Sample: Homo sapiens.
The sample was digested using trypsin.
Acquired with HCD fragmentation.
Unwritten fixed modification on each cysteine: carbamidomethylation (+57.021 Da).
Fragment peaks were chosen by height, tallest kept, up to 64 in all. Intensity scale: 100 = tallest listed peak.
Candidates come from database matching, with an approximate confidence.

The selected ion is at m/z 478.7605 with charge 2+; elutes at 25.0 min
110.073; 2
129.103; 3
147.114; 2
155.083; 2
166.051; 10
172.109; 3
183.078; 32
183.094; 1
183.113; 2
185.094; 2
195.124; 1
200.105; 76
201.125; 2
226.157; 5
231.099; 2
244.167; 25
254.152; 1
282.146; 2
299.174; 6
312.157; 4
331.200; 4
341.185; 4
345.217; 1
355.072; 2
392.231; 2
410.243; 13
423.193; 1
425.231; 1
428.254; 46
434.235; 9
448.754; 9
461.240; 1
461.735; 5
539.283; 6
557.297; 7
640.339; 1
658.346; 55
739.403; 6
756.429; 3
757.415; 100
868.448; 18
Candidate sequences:
- AQVTQ(deam)PSPK [99%]
Chemical formula: C41H69N11O15 | Calculated mass: 955.4975 Da | Intensity explained: 90% | Protein: Doublecortin domain-containing protein 2B (DCDC2B, A2VCK2) | Position in protein: 244-252 | Observed mass: 955.506 Da | Order not shown by the fragments: A1-Q2
Assigned peaks: y1-H2O (129.103); y1 (147.114); a2 (172.109); b2-NH3 (183.078); int. VT-H2O (183.113); int. PS (185.094); b2 (200.105); int. VT (201.125); y2-H2O (226.157); int. TQ(deam) (231.099); y2 (244.167); b3-NH3 (282.146); b3 (299.174); y3 (331.200); y4-H2O (410.243); y4 (428.254); y8-H2O^2 (434.235); y5-H2O (539.283); y5 (557.297); y6-H2O (640.339); y6 (658.346); y7-H2O (739.403); y7 (757.415); y8-NH3 (868.448)